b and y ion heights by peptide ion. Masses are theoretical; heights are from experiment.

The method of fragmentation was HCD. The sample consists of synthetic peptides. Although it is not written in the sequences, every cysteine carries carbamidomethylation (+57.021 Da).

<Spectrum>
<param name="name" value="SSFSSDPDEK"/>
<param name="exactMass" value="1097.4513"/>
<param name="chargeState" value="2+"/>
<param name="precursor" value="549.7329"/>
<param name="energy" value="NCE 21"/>
<Mz>1011.427 952.353 924.395 823.310 777.326 690.294 611.231 603.262 506.217 496.204 488.235 462.701 409.172 322.140 276.155 175.071 147.113</Mz>
<RelativeIntensity>1.2 1.5 64.9 1.8 100.0 50.2 11.2 18.6 8.5 1.9 31.8 84.1 13.8 13.1 8.3 36.9 1.9</RelativeIntensity>
<assignment>"y9" "b9" "y8" "b8" "y7" "y6" "b6" "y5" "y9(2+)" "b5" "y4" "y8(2+)" "b4" "b3" "y2" "b2" "y1"</assignment>
</Spectrum>

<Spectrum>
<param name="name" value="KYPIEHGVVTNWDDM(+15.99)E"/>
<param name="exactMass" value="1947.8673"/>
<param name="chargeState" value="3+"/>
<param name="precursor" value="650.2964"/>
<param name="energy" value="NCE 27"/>
<Mz>1023.562 924.494 901.414 827.897 825.425 770.383 768.404 712.870 711.229 631.345 619.830 562.809 525.150 512.285 462.751 413.216 410.123 384.706 295.096 292.166 148.060</Mz>
<RelativeIntensity>15.4 6.0 36.1 66.4 6.0 29.3 5.5 17.2 5.9 10.4 52.8 12.0 6.2 36.5 23.0 17.4 17.4 6.8 45.1 30.1 100.0</RelativeIntensity>
<assignment>"b9" "b8" "b15(2+)" "b14(2+)" "b7" "b13(2+)" "b6" "b12(2+)" "y5" "b5" "b11(2+)" "b10(2+)" "y4" "b9(2+)" "b8(2+)" "b7(2+)" "y3" "b6(2+)" "y2" "b2" "y1"</assignment>
</Spectrum>

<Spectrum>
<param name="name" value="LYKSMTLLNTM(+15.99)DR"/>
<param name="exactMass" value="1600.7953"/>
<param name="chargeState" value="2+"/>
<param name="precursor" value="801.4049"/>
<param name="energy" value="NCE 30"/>
<Mz>1325.655 1197.560 1110.528 979.488 950.538 878.440 837.454 765.356 744.863 724.370 663.331 652.272 623.322 538.229 492.282 437.181 405.250 290.146 277.155 175.119</Mz>
<RelativeIntensity>18.8 97.4 43.6 70.3 3.4 44.2 9.9 57.0 17.2 10.9 100.0 44.9 17.7 15.4 36.6 3.8 13.4 2.8 18.7 40.7</RelativeIntensity>
<assignment>"y11" "y10" "y9" "y8" "b8" "y7" "b7" "y6" "y12(2+)" "b6" "y11(2+)" "y5" "b5" "y4" "b4" "y3" "b3" "y2" "b2" "y1"</assignment>
</Spectrum>

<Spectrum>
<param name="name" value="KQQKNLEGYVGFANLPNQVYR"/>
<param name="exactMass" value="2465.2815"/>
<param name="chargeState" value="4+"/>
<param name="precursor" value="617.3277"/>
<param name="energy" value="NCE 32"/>
<Mz>1245.659 1188.637 1146.592 1089.569 1074.569 1015.526 1003.532 926.505 889.489 869.484 845.949 789.407 776.405 737.383 732.386 710.376 696.867 679.352 677.353 627.357 623.333 611.322 594.822 565.309 564.302 545.288 513.314 502.270 488.593 463.756 445.248 437.251 435.246 388.706 385.219 370.724 338.182 257.161 175.119</Mz>
<RelativeIntensity>1.7 2.9 0.5 2.1 0.7 0.6 2.8 1.1 2.9 2.5 2.9 22.6 100.0 0.4 11.0 1.2 14.1 17.0 0.4 0.8 14.2 0.7 3.7 9.3 2.1 3.1 1.7 0.3 0.8 0.4 3.3 6.6 0.8 34.1 3.1 0.4 6.6 1.5 5.7</RelativeIntensity>
<assignment>"b11" "b10" "b20(2+)" "b9" "y9" "b18(2+)" "y8" "b8" "y7" "b7" "b15(2+)" "b14(2+)" "y6" "y19(3+)" "b13(2+)" "b19(3+)" "b12(2+)" "y5" "b18(3+)" "b5" "b11(2+)" "y10(2+)" "b10(2+)" "y4" "b15(3+)" "b9(2+)" "b4" "y8(2+)" "b13(3+)" "b8(2+)" "y7(2+)" "y3" "b7(2+)" "y6(2+)" "b3" "b6(2+)" "y2" "b2" "y1"</assignment>
</Spectrum>